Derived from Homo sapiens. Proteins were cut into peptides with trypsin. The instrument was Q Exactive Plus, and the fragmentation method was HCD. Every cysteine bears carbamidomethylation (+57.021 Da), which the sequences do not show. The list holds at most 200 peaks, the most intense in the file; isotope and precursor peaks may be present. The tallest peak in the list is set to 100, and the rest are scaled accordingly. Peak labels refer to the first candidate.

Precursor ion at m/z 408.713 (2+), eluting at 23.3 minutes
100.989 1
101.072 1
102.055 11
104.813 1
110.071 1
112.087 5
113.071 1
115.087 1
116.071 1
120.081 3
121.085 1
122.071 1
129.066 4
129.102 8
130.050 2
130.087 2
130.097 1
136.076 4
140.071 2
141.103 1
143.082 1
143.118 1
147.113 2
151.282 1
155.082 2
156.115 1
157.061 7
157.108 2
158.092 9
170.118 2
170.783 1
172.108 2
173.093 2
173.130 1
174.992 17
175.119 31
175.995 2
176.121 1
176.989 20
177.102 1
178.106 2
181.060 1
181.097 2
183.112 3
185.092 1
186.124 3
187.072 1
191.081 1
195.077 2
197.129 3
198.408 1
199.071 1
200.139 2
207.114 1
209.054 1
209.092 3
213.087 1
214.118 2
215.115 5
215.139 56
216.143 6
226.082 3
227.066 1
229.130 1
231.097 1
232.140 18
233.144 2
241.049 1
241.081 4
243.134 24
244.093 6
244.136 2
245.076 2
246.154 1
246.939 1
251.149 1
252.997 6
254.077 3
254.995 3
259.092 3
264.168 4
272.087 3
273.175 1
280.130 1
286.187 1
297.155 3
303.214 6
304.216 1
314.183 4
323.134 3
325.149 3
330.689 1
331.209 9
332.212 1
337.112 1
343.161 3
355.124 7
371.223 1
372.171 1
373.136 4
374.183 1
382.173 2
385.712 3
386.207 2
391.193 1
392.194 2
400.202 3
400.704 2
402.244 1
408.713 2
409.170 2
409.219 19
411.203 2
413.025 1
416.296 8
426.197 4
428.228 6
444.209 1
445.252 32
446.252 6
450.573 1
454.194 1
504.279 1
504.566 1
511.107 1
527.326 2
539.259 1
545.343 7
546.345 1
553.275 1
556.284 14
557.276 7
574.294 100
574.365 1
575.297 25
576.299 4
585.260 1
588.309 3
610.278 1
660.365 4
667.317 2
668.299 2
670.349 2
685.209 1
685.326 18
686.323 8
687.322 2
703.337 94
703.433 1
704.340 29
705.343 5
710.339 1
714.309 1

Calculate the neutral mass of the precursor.
815.411 Da; that is (m/z − 1.00728) times 2.

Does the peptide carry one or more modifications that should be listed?
No, nothing to report.

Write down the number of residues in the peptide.
7 amino acid residues.

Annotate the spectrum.
175.12: y(1)
232.14: y(2)
331.21: y(3)
445.25: y(4)
574.29: y(5)
703.34: y(6)
243.13: b(2)
157.11: y(1)-H2O
158.09: y(1)-NH3
215.12: y(2)-NH3
314.18: y(3)-NH3
428.23: y(4)-NH3
556.28: y(5)-H2O
685.33: y(6)-H2O
215.14: a(2)
400.20: precursor-NH3²⁺
408.71: precursor²⁺
186.12: int. NV-CO
214.12: int. NV
226.08: int. EN-H2O
231.10: int. EE-CO
241.08: int. EE-H2O
244.09: int. EN
259.09: int. EE
325.15: int. ENV-H2O
343.16: int. ENV
355.12: int. EEN-H2O
373.14: int. EEN
102.06: immonium E
112.09: immonium R-NH3
176.12: y(1) 13C
216.14: a(2) 13C
233.14: y(2) 13C
244.14: b(2) 13C
332.21: y(3) 13C
400.70: precursor-NH3²⁺ 13C
446.25: y(4) 13C
575.30: y(5) 13C
576.30: y(5) 13C2
686.32: y(6)-H2O 13C
687.32: y(6)-H2O 13C2
704.34: y(6) 13C
705.34: y(6) 13C2

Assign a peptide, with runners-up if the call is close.
IEENVGR
Confidence in the match: 0.99

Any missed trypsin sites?
None.